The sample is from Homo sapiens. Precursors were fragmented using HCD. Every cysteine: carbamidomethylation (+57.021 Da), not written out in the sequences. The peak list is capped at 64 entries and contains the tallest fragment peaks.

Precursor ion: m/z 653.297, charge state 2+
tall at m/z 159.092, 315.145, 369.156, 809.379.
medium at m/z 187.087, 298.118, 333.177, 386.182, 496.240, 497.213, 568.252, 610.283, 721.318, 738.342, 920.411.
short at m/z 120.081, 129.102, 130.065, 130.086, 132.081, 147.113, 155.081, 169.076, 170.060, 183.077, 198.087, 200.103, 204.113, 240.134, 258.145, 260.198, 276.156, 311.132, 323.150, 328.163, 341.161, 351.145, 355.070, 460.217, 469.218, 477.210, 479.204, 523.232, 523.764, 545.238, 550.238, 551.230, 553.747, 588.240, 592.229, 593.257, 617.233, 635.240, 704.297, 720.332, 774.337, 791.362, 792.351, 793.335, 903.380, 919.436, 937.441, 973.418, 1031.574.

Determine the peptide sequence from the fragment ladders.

The neutral mass calculated from the precursor m/z 653.297 and charge 2+ is 1304.579 Da.

y ions in order from the C-terminus, measured from water plus a proton (19.018):
y1 147.113: +128.095 = K
y2 276.156: +129.043 = E
y3 333.177: +57.021 = G
y4 496.240: +163.063 = Y
y5 610.283: +114.043 = N
y6 738.342: +128.059 = Q
y7 809.379: +71.037 = A
y8 937.441: +128.062 = Q
Intact peptide (MH+) less the final y ion: 368.15 = a stretch that the mass alone does not identify

With a proton (1.007) as the starting point, the b ladder from the N-terminus reads:
b ion 183.077: +182.070 = a stretch that the mass alone does not identify
b ion 369.156: +186.079 = W
b ion 497.213: +128.057 = Q
b ion 568.252: +71.039 = A
b ion 973.418: +405.166 = a stretch that the mass alone does not identify
Last b ion to MH+ minus water: 314.16 = a gap that may be K + W (this step gives no order)

Putting the steps together: <gap 182.070>WQAQNYGEK. This is not a full sequence.

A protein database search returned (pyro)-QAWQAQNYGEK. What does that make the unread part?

Gap 182.070 -> (pyro)-QA (182.069)
Whole peptide: calculated 1304.579 Da, measured 1304.579.

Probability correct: 99%
Ions assigned: y1-H2O 129.102 | y1-NH3 130.086 | y1 147.113 | a2 155.081 | W immonium 159.092 | b2 183.077 | internal QA 200.103 | y2-H2O 258.145 | y2 276.156 | internal WQ 315.145 | internal QAQ 328.163 | y3 333.177 | a3 341.161 | b3-H2O 351.145 | b3 369.156 | internal AWQ 386.182 | y8-H2O++ 460.217 | y8++ 469.218 | internal AQNY 477.210 | b4-H2O 479.204 | y4 496.240 | b4 497.213 | b5-H2O 550.238 | b5-NH3 551.230 | y9-NH3++ 553.747 | b5 568.252 | y5-NH3 593.257 | y5 610.283 | y6-H2O 720.332 | y6-NH3 721.318 | y6 738.342 | y7-H2O 791.362 | y7 809.379 | y8-NH3 920.411 | y8 937.441 | b8 973.418